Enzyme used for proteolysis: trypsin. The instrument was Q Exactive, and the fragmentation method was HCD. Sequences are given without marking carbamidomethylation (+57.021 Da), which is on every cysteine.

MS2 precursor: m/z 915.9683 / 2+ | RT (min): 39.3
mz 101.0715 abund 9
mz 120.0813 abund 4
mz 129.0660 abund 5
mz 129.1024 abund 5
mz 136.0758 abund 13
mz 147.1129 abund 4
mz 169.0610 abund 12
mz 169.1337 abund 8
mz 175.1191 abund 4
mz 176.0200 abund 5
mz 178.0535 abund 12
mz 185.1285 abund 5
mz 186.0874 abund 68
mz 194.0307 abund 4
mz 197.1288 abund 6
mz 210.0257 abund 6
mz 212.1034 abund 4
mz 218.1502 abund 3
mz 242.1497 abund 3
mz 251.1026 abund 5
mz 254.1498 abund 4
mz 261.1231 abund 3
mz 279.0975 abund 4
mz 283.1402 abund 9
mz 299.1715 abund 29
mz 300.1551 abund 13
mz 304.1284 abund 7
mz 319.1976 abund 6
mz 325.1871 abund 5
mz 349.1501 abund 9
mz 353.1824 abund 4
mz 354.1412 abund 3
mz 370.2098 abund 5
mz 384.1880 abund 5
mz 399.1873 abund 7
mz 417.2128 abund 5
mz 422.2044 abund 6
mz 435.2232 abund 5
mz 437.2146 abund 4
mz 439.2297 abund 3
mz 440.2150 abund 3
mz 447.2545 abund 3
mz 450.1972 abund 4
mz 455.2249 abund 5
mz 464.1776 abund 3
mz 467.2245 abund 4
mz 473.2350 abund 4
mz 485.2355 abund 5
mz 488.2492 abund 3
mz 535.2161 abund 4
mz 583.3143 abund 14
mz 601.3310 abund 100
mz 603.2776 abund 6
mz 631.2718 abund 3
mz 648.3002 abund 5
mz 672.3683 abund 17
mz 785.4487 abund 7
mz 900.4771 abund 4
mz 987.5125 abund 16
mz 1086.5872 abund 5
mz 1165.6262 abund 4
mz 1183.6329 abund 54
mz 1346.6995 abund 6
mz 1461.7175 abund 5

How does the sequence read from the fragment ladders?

The neutral mass is 1829.922 Da for the 2+ precursor at m/z 915.9683.

The y-ion series, read from the C-terminus, with a start of 19.018 (water plus a proton):
y1 147.1129: +128.0951 = K
y2 218.1502: +71.0373 = A
y3 319.1976: +101.0474 = T
y4 447.2545: +128.0569 = Q
y6 601.3310: +154.0765 = a gap (could be G + P, in either order)
y7 672.3683: +71.0373 = A
y8 785.4487: +113.0804 = L/I
y9 900.4771: +115.0284 = D
y10 987.5125: +87.0354 = S
y11 1086.5872: +99.0747 = V
y12 1183.6329: +97.0457 = P
y13 1346.6995: +163.0666 = Y
y14 1461.7175: +115.0180 = D
Last y ion to MH+: 369.21 = residues not identified by this step

b ions, from the N-terminus, starting at a proton (1.007):
b2 186.0874: +185.0801 = a gap (could be A + N, or G + Q, in either order)
b3 299.1715: +113.0841 = L/I
b4 370.2098: +71.0383 = A
b5 485.2355: +115.0257 = D
b6 648.3002: +163.0647 = Y

Partial sequence: [gap 185.0801]LADYPVSDLA[gap 154.0765]QTAK. Read L as L or I.

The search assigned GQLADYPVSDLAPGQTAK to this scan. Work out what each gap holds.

- GQ: calculated 185.080, observed 185.0801
- PG: calculated 154.074, observed 154.0765
Whole peptide: calculated 1829.916 Da, measured 1829.922.

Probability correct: 99%
Peak identities:
- Imm-Q, 101.0715
- y1-H2O, 129.1024
- Imm-Y, 136.0758
- y1, 147.1129
- b2-NH3, 169.0610
- internal-PV-CO, 169.1337
- internal-LA, 185.1285
- b2, 186.0874
- internal-PV, 197.1288
- y2, 218.1502
- internal-QL, 242.1497
- internal-DY-CO, 251.1026
- internal-YP, 261.1231
- internal-DY, 279.0975
- internal-PGQ, 283.1402
- b3, 299.1715
- internal-LAD, 300.1551
- y3, 319.1976
- b4-NH3, 353.1824
- b4, 370.2098
- internal-PGQT, 384.1880
- internal-PVSD, 399.1873
- y4, 447.2545
- internal-PGQTA, 455.2249
- b5-H2O, 467.2245
- b5, 485.2355
- y6-H2O, 583.3143
- y6, 601.3310
- b6-NH3, 631.2718
- b6, 648.3002
- y7, 672.3683
- y8, 785.4487
- y9, 900.4771
- y10, 987.5125
- y11, 1086.5872
- y12-H2O, 1165.6262
- y12, 1183.6329
- y13, 1346.6995
- y14, 1461.7175